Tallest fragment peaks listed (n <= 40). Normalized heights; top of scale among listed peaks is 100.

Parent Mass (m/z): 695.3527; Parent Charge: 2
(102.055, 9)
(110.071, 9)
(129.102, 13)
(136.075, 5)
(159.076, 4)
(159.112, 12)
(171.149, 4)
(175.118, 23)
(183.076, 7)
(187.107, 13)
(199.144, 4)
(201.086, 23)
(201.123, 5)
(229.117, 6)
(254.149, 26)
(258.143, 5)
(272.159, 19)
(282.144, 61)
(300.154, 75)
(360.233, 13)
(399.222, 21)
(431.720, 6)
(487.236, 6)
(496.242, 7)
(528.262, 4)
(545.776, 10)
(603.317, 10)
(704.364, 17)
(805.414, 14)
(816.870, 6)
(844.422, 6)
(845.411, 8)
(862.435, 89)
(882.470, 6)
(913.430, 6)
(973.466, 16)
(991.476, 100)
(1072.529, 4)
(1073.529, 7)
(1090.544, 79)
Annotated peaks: Imm-E (102.055), int GT (159.076), int SV-CO (159.112), int VV-CO (171.149), y1 (175.118), b2-H2O (183.076), int SV (187.107), int VV (199.144), b2 (201.086), int VE-CO (201.123), int VE (229.117), a3 (272.159), b3-H2O (282.144), b3 (300.154), y3 (360.233), b4 (399.222), y8(2+) (431.720), y9-H2O(2+) (487.236), y9(2+) (496.242), b5 (528.262), y10(2+) (545.776), y5 (603.317), y6 (704.364), y7 (805.414), y8-H2O (844.422), y8-NH3 (845.411), y8 (862.435), y9-H2O (973.466), y9 (991.476), y10-H2O (1072.529), y10 (1090.544)
Peptide candidates:
#1 [+42.0106]-ASVVEGTTNEGKR (prob. 0.99)
Modified residues: acetylation on the N-terminus
Precursor error: +0.9 ppm
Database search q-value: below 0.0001
Measured neutral mass: 1388.691 Da

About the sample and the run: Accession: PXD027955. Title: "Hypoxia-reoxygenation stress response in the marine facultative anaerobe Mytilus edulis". Organism of origin: Mytilus edulis. Recorded for this sample: material: digestive gland mitochondria; extract: phosphoprotein enrichment; treatment: normoxic control. Protease for the digest: trypsin. Mass spectrometer: Q Exactive.